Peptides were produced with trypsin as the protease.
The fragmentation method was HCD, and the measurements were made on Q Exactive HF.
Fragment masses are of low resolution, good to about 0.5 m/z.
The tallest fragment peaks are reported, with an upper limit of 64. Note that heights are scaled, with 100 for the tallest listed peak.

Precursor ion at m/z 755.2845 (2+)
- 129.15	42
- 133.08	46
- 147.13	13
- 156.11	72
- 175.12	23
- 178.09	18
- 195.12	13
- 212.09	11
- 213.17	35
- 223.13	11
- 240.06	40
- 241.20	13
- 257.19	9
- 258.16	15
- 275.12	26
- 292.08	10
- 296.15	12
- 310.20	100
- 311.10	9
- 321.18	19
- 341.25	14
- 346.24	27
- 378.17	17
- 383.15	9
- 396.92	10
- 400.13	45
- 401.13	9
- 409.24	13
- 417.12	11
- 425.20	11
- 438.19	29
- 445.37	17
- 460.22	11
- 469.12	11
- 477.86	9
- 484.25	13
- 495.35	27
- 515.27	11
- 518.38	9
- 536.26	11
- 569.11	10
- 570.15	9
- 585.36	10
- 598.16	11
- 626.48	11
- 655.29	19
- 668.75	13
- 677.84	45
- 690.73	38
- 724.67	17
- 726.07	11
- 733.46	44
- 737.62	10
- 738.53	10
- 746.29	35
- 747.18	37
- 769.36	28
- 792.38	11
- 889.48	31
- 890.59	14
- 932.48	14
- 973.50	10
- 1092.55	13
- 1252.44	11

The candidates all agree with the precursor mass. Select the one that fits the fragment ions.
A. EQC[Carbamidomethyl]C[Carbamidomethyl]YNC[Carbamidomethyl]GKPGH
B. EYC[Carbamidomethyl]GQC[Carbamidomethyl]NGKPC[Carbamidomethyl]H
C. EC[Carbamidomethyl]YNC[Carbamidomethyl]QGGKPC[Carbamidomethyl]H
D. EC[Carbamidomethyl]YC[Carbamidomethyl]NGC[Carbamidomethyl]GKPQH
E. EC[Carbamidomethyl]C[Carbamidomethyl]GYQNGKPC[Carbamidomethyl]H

Pick A, EQC[Carbamidomethyl]C[Carbamidomethyl]YNC[Carbamidomethyl]GKPGH. Matched b and y ions stand at 14 for A, 4 for B, 5 for C, 4 for D and 4 for E.

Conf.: 0.99
Fragment matches:
  156.11 y1
  195.12 y2-H2O
  213.17 y2
  240.06 b2-H2O
  258.16 b2
  292.08 y3-H2O
  310.20 y3
  400.13 b3-H2O
  438.19 y4
  495.35 y5
  655.29 y6
  677.84 b11^2
  690.73 y11^2
  746.29 parent-H2O^2
  747.18 parent-NH3^2
  769.36 y7
  932.48 y8
  1092.55 y9
  1252.44 y10